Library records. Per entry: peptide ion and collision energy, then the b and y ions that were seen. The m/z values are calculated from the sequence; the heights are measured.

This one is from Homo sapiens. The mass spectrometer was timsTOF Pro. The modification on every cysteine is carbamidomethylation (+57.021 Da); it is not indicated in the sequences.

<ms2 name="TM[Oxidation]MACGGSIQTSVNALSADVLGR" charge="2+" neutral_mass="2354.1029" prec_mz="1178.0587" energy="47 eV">
<mzs>444.2929 451.1680 559.3198 611.1986 630.3569 668.2201 717.3890 725.2415 925.3576 1015.5531 1053.4163 1201.6536 1638.7284</mzs>
<intensities>56 53 54 59 20 91 100 55 17 37 63 57 41</intensities>
<assignment>"y4" "b4" "y5" "b5" "y6" "b6" "y7" "b7" "b9" "y10" "b10" "y12" "b16"</assignment>
</ms2>

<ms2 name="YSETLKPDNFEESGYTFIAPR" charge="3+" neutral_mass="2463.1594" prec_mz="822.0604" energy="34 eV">
<mzs>343.2088 380.1452 603.3613 662.8064 704.4090 770.8438 799.3545 823.3783 867.4723 880.8861 931.4100 934.4517 1011.5258 1043.0181 1097.0048 1140.5684 1195.5630</mzs>
<intensities>79 76 100 71 73 52 58 91 48 71 73 52 71 78 20 37 79</intensities>
<assignment>"y3" "b3" "y5" "b11²⁺" "y6" "b13²⁺" "b14²⁺" "y14²⁺" "y7" "b15²⁺" "b16²⁺" "b8" "y9" "y18²⁺" "b19²⁺" "y10" "b10"</assignment>
</ms2>

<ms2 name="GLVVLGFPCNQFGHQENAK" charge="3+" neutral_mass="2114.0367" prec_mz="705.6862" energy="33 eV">
<mzs>270.1812 332.1928 369.2496 461.2354 482.3337 529.7543 539.3552 586.7758 589.2940 666.7911 686.4236 715.3175 726.3529 783.3744 788.8517 817.3624 873.9045 923.4387 930.4428 972.9729 1058.5013 1172.5443 1429.6277</mzs>
<intensities>14 14 24 10 7 7 10 15 12 23 12 100 12 22 30 26 17 11 13 18 17 16 5</intensities>
<assignment>"b3" "y3" "b4" "y4" "b5" "y9²⁺" "b6" "y10²⁺" "y5" "y11²⁺" "b7" "y12²⁺" "y6" "y7" "y13²⁺" "y14²⁺" "y15²⁺" "y16²⁺" "y8" "y17²⁺" "y9" "y10" "y12"</assignment>
</ms2>